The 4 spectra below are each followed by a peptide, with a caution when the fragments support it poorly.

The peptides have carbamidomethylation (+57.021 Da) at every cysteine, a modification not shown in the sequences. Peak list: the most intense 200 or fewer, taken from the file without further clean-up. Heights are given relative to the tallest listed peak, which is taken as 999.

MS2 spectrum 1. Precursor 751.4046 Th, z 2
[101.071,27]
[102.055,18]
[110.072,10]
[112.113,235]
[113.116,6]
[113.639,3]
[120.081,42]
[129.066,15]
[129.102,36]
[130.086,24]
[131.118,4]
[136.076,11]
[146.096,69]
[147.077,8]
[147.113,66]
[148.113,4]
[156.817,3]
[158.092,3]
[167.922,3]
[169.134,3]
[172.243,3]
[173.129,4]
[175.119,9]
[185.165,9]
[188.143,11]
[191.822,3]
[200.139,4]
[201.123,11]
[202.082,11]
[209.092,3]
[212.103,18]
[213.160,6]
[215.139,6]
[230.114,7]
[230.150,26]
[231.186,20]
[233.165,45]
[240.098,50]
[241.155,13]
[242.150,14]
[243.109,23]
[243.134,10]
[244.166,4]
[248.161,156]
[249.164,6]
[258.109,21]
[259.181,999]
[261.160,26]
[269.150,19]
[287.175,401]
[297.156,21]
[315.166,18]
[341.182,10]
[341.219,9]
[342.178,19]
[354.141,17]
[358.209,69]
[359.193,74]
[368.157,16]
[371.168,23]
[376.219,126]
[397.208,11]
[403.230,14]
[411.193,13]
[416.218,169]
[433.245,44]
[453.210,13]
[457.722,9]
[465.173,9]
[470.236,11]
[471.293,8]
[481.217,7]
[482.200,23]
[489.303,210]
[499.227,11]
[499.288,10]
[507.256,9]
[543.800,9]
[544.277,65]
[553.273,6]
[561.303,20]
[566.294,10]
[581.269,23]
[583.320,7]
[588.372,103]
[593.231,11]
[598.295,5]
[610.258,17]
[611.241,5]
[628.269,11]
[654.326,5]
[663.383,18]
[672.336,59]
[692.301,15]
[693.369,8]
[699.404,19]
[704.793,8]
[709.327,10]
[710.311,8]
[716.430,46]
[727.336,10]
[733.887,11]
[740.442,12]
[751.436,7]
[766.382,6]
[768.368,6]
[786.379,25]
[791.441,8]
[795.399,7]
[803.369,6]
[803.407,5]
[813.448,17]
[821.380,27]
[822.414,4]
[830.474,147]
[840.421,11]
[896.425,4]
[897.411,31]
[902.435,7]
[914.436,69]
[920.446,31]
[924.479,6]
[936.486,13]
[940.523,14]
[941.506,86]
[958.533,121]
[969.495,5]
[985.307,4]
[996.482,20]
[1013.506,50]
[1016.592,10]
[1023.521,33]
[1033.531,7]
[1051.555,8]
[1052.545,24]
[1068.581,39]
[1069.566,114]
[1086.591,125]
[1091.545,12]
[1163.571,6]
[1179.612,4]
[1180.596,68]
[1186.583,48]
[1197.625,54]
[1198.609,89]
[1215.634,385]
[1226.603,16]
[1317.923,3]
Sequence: [+26.0157]-FLEQQNQVLQTK
Certainty: outside chance
Other candidates: none
Explained peaks:
m/z 101.07: Q immonium
m/z 102.06: E immonium
m/z 120.08: F immonium
m/z 129.10: y1-H2O
m/z 130.09: y1-NH3
m/z 146.10: a1
m/z 147.11: y1
m/z 185.17: int. VL-CO
m/z 212.10: int. QT-H2O
m/z 213.16: int. VL
m/z 215.14: int. LE-CO
m/z 230.11: int. QT
m/z 230.15: y2-H2O
m/z 240.10: int. EQ-H2O
m/z 242.15: int. LQ
m/z 243.11: int. QN
m/z 243.13: int. LE
m/z 248.16: y2
m/z 249.16: y2 isotope
m/z 258.11: int. EQ
m/z 259.18: a2
m/z 287.18: b2
m/z 341.22: int. QVL
m/z 342.18: int. NQV
m/z 358.21: y3-H2O
m/z 359.19: y3-NH3
m/z 371.17: int. QQN
m/z 376.22: y3
m/z 416.22: b3
m/z 470.24: int. QNQV
m/z 471.29: y4-H2O
m/z 489.30: y4
m/z 499.23: int. QQNQ
m/z 543.80: y9 2+
m/z 544.28: b4
m/z 588.37: y5
m/z 654.33: b5-H2O
m/z 672.34: b5
m/z 699.40: y6-NH3
m/z 716.43: y6
m/z 768.37: b6-H2O
m/z 786.38: b6
m/z 813.45: y7-NH3
m/z 830.47: y7
m/z 896.43: b7-H2O
m/z 897.41: b7-NH3
m/z 914.44: b7
m/z 940.52: y8-H2O
m/z 941.51: y8-NH3
m/z 958.53: y8
m/z 996.48: b8-NH3
m/z 1013.51: b8
m/z 1068.58: y9-H2O
m/z 1069.57: y9-NH3
m/z 1086.59: y9
m/z 1197.63: y10-H2O
m/z 1198.61: y10-NH3
m/z 1215.63: y10

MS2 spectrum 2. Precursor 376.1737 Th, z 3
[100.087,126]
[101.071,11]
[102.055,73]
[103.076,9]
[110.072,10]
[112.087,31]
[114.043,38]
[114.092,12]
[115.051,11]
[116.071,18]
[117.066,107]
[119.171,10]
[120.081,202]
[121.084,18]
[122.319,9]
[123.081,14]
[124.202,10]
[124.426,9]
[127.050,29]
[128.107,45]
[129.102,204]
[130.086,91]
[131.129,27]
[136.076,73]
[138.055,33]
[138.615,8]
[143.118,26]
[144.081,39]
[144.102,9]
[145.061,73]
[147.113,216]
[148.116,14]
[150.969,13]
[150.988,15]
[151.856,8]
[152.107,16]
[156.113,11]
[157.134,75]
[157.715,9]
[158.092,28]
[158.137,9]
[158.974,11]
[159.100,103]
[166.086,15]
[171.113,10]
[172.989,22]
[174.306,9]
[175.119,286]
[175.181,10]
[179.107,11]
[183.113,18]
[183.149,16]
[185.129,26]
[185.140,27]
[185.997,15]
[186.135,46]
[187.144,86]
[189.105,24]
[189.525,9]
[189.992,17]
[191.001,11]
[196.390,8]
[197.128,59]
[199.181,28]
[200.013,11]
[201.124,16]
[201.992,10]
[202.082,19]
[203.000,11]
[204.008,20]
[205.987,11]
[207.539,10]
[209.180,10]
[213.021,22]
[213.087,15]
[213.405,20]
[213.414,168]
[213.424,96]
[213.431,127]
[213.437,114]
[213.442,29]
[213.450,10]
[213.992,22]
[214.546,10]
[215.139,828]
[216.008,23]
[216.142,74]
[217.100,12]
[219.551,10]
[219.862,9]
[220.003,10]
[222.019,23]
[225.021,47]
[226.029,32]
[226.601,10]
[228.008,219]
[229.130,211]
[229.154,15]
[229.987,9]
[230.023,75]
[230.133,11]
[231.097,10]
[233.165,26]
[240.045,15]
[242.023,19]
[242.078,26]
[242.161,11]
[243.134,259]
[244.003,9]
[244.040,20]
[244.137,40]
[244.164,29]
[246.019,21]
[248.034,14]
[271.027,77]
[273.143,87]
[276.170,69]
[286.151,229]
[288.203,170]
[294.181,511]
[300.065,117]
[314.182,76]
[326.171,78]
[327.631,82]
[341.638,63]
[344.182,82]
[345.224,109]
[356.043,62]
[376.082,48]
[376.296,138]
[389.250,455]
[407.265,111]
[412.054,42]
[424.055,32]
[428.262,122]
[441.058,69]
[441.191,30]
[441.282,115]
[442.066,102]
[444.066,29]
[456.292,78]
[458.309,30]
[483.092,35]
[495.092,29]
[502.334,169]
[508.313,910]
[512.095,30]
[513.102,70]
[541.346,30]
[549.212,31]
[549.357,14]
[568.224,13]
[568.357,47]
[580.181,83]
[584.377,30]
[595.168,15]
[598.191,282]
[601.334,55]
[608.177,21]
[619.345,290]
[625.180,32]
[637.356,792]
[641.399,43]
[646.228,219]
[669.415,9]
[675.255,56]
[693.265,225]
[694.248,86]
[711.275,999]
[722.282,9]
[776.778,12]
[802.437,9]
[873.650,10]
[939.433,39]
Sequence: GSDQAIITLR with an iron(III) ion in place of three protons (+52.911 Da); the site is not settled
Certainty: uncertain
Other candidates: none
Explained peaks:
m/z 101.07: Q immonium
m/z 112.09: R-NH3 immonium
m/z 117.07: a2
m/z 127.05: b2-H2O
m/z 145.06: b2
m/z 158.09: y1-NH3
m/z 175.12: y1
m/z 288.20: y2
m/z 389.25: y3
m/z 441.06: b4
m/z 502.33: y4
m/z 512.10: b5
m/z 625.18: b6

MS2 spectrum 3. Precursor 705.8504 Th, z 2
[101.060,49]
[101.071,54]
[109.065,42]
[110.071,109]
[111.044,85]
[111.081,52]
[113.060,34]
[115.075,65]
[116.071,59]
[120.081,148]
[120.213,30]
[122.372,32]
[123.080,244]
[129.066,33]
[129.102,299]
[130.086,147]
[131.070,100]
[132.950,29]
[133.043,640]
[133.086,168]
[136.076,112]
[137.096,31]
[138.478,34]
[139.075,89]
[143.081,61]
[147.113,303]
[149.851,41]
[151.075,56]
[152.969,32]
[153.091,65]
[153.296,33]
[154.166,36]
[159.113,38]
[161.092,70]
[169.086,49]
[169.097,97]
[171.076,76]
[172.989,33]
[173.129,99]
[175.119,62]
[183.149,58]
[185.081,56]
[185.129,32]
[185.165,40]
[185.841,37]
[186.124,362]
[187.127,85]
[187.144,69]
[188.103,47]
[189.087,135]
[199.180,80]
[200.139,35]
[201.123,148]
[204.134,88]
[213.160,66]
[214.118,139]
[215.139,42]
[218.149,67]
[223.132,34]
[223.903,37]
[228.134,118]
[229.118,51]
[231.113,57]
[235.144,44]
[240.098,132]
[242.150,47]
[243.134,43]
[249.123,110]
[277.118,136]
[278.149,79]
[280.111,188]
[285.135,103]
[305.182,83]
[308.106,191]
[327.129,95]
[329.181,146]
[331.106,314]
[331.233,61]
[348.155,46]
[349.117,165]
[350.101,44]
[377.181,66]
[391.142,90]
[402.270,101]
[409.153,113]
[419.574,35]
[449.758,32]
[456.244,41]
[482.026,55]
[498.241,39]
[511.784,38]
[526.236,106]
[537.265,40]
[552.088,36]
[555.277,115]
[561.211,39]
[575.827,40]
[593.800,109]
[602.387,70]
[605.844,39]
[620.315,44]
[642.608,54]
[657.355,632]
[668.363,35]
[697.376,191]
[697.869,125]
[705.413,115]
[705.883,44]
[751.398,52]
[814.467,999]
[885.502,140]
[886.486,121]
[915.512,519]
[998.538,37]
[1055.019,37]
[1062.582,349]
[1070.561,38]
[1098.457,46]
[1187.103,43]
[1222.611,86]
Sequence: STCFTPDSLAALK
Certainty: secure
Other candidates: none
Mods: only the fixed ones
Molecular formula: C61H99N15O21S
Calculated monoisotopic mass: 1409.6861 Da
Intensity explained: 38%
Explained peaks:
m/z 120.08: F immonium
m/z 129.10: y1-H2O
m/z 130.09: y1-NH3
m/z 133.04: C(cam) immonium
m/z 147.11: y1
m/z 161.09: a2
m/z 171.08: b2-H2O
m/z 189.09: b2
m/z 331.11: b3-H2O
m/z 331.23: y3
m/z 349.12: b3
m/z 391.14: int. TCF-H2O
m/z 402.27: y4
m/z 409.15: int. TCF
m/z 555.28: int. PDSLAA
m/z 602.39: y6
m/z 814.47: y8
m/z 915.51: y9
m/z 1062.58: y10
m/z 1222.61: y11

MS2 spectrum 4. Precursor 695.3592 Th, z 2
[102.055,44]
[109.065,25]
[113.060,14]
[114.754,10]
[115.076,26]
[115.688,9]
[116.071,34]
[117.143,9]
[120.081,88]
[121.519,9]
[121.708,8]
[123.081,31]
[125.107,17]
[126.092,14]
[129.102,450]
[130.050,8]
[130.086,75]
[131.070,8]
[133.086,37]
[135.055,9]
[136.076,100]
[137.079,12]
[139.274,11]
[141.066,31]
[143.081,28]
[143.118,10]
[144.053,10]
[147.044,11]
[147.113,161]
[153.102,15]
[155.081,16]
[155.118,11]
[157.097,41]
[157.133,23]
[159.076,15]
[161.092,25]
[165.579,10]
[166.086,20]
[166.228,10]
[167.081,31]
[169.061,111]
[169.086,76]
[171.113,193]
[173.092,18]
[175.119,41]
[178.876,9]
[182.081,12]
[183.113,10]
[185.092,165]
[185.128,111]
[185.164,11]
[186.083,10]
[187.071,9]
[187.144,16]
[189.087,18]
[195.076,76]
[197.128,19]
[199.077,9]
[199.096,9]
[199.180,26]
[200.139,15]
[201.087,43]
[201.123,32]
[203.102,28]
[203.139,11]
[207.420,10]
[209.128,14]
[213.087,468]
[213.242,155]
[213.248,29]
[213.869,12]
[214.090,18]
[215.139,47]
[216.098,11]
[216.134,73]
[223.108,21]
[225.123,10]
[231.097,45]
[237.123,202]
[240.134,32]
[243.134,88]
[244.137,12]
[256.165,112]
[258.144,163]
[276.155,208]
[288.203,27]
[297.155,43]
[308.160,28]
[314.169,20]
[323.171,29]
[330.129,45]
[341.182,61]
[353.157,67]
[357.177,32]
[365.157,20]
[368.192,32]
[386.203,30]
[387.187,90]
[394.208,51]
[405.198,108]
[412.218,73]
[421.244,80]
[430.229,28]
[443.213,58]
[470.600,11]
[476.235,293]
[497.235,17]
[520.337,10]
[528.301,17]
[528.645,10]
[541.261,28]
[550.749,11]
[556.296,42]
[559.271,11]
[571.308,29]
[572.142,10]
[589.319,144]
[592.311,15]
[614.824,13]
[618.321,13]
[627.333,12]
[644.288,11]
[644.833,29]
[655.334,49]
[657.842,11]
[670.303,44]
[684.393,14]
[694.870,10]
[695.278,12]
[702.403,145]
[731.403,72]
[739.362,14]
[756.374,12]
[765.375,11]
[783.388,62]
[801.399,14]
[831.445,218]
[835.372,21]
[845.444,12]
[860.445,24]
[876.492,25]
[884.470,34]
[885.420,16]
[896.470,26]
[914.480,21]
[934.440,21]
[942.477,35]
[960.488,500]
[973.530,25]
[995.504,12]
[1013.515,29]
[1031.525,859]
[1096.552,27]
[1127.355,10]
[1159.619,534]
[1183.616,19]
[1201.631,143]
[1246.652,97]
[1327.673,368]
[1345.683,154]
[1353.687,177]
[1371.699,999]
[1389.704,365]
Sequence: [+42.0106]-TSKAEELLAEEK
Certainty: probable
Other candidates: none
Mods: acetylation on the N-terminus
Molecular formula: C59H100N14O24
Calculated monoisotopic mass: 1388.7035 Da
Intensity explained: 54%
Explained peaks:
m/z 102.06: E immonium
m/z 116.07: a1
m/z 129.10: y1-H2O
m/z 130.09: y1-NH3
m/z 147.11: y1
m/z 157.13: int. LA-CO
m/z 173.09: int. AE-CO
m/z 185.13: int. LA
m/z 200.14: int. KA
m/z 201.09: int. AE
m/z 203.10: a2
m/z 213.09: b2-H2O
m/z 215.14: int. EL-CO
m/z 216.13: int. SK
m/z 225.12: int. EL-H2O
m/z 231.10: b2
m/z 243.13: int. EL
m/z 244.14: int. EL isotope
m/z 258.14: y2-H2O
m/z 276.16: y2
m/z 314.17: int. LAE
m/z 330.13: int. AEE
m/z 341.18: b3-H2O
m/z 387.19: y3-H2O
m/z 405.20: y3
m/z 412.22: b4-H2O
m/z 430.23: b4
m/z 443.21: int. AEEL
m/z 476.24: y4
m/z 541.26: b5-H2O
m/z 559.27: b5
m/z 571.31: y5-H2O
m/z 589.32: y5
m/z 614.82: y11-H2O 2+
m/z 670.30: b6-H2O
m/z 684.39: y6-H2O
m/z 702.40: y6
m/z 783.39: b7-H2O
m/z 801.40: b7
m/z 831.45: y7
m/z 896.47: b8-H2O
m/z 914.48: b8
m/z 942.48: y8-H2O
m/z 960.49: y8
m/z 1013.52: y9-H2O
m/z 1031.53: y9
m/z 1096.55: b10-H2O
m/z 1159.62: y10
m/z 1246.65: y11
m/z 1389.70: precursor

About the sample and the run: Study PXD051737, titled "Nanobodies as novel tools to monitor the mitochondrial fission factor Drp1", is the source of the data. In terms of species, the sample is from Homo sapiens. Proteins were digested with trypsin. The peptides were measured on Q Exactive HF. Processing: isotope clusters collapsed and converted to charge 1; other peaks left as measured.